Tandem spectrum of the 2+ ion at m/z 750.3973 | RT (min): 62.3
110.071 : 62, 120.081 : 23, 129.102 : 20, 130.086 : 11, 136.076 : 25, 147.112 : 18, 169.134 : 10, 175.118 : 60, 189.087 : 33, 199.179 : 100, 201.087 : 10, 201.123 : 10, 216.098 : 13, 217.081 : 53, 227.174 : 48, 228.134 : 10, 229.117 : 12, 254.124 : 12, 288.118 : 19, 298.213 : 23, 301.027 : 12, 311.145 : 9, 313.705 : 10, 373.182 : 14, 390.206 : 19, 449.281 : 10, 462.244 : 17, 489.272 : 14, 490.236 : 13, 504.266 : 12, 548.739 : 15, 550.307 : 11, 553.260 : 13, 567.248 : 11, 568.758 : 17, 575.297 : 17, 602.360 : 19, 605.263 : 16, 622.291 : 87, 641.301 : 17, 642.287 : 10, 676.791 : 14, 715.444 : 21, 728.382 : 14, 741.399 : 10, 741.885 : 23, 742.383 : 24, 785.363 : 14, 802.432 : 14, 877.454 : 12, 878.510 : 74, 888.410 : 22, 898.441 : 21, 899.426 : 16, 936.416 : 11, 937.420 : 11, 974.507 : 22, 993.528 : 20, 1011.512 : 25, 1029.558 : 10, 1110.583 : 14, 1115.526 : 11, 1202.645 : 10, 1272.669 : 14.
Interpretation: RN(-nh3)GPVDYIIVTNR, probability 0.60 / something unlisted, probability 0.40
Fragment matches: 175.118 -> y1, 390.206 -> y3, 489.272 -> y4, 602.360 -> y5, 715.444 -> y6, 878.510 -> y7, 993.528 -> y8, 254.124 -> b2, 311.145 -> b3, 622.291 -> b6, 785.363 -> b7, 898.441 -> b8, 1011.512 -> b9, 1110.583 -> b10, 373.182 -> y3-NH3, 490.236 -> b5-NH3, 605.263 -> b6-NH3, 741.399 -> p-H2O^2, 741.885 -> p-NH3^2, 136.076 -> Y immonium, 742.383 -> p-NH3^2 13C

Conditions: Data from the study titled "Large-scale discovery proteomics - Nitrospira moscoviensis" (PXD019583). Source species: Nitrospira moscoviensis. Sample details: run type: fraction series; strain: M-1; genome: NZ_CP011801.1; material: cells; medium: NOB mineral salts medium with nitrite; setting: membrane bioreactor, steady state; extract: soluble protein fraction, high pH reversed-phase fractionated; fraction: high pH fraction 5. Protease used: trypsin. Mass spectrometer used: Q Exactive.